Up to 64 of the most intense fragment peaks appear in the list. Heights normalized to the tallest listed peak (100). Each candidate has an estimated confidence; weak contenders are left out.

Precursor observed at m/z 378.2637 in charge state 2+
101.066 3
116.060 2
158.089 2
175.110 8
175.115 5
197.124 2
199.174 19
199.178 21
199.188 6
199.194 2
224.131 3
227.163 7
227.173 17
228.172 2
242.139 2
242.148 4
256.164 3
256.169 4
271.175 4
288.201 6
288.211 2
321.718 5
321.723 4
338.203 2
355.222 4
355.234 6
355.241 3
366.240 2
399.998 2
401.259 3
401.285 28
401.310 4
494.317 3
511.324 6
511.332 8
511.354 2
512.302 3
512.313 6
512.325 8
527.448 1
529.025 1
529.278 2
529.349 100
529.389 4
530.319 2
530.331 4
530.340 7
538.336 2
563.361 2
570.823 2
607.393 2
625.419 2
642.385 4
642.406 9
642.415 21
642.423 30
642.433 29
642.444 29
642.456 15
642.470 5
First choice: LLAAVLR
Assignment confidence: 0.40
Not ruled out: LIAGRII - 0.20; none of these - 0.40
Ions assigned for the first candidate:
- 529.349: y5
- 642.433: y6
- 199.178: a2
- 227.173: b2
- 512.325: y5-NH3
- 288.201: y2
- 355.234: internal LAAV
- 321.718: y6²⁺
- 271.175: y2-NH3
- 242.148: internal AAV
- 256.164: internal LAA

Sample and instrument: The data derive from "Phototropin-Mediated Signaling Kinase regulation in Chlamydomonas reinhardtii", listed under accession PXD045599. The sample was prepared from Chlamydomonas reinhardtii. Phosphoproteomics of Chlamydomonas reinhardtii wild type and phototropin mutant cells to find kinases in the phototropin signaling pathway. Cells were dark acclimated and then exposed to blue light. Digestion enzyme: trypsin. Instrument = TripleTOF 5600.